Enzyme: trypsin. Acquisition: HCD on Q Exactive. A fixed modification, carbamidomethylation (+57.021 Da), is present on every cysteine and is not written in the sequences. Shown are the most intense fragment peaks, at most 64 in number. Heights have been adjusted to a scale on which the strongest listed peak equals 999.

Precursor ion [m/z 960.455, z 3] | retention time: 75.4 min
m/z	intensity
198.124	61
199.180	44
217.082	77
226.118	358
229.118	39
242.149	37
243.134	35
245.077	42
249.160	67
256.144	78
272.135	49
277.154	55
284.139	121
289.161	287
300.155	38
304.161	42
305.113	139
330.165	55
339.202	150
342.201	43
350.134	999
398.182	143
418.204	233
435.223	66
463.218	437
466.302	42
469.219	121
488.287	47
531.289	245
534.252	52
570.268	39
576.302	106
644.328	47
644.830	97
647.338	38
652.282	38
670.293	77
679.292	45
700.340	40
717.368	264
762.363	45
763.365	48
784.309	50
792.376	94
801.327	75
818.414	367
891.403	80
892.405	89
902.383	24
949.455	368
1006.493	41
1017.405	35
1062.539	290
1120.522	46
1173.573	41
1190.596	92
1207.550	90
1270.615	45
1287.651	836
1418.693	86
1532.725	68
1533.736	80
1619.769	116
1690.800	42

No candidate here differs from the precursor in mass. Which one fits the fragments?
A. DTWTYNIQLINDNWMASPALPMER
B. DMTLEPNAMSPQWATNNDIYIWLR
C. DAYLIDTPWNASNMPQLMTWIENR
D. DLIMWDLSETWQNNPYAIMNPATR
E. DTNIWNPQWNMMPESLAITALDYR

C

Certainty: 99%
Ion assignments:
198.124: internal PQ-CO
217.082: internal DT
226.118: internal PQ
229.118: internal ID
242.149: internal QL
243.134: internal IE
249.160: internal YL-CO
256.144: internal PW-CO
272.135: y2-NH3
277.154: internal YL
284.139: internal PW
289.161: y2
330.165: internal IDT
339.202: internal PQL
342.201: internal LID
350.134: b3
398.182: internal PWN
418.204: y3
435.223: a4
463.218: b4
469.219: internal PWNA
531.289: y4
576.302: b5
644.328: y10 2+
670.293: internal PWNASN
700.340: y5-NH3
717.368: y5
792.376: b7
818.414: y6
949.455: y7
1062.539: y8
1173.573: y9-NH3
1190.596: y9
1270.615: y10-NH3
1287.651: y10
1418.693: y11
1532.725: y12
1533.736: y12 isotope
1619.769: y13
1690.800: y14